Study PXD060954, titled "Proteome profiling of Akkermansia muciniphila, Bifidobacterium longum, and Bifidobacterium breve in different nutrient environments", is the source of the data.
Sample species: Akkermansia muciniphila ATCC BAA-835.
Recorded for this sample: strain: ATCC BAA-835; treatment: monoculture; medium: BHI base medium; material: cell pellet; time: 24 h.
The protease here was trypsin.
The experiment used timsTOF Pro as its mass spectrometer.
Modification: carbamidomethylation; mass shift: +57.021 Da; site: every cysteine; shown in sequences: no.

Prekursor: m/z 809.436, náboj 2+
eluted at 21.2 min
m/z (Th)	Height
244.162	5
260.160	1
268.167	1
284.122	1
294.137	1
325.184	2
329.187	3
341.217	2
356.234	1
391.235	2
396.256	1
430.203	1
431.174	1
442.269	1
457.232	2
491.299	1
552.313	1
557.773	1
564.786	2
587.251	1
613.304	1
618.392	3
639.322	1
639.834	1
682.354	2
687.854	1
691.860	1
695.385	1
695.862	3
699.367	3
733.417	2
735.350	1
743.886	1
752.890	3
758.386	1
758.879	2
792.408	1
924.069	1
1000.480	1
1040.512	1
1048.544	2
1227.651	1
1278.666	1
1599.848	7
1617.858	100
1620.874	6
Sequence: LNLTQEWDKVFPK
Posterior probability: 99%
Alternative assignments: n/a
Mods: none; Elemental formula: C76H116N18O21; Calculated mass: 1616.8562 Da; Share of listed intensity explained: 75%; Cleavages seen: 11 of 12; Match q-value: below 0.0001; Precursor neutral mass: 1616.857 Da; Residues the ladder does not order: P12-K13
Matched peaks: 244.162: y2, 391.235: y3, 618.392: y5, 733.417: y6, 1048.544: y8, 639.322: y10 2+, 695.862: y11 2+, 752.890: y12 2+, 341.217: b3, 442.269: b4, 699.367: b6, 1000.480: b8, 564.786: b9 2+, 1227.651: b10, 687.854: b11 2+, 743.886: y12-H2O 2+, 552.313: b5-H2O, 682.354: b6-NH3, 1617.858: prec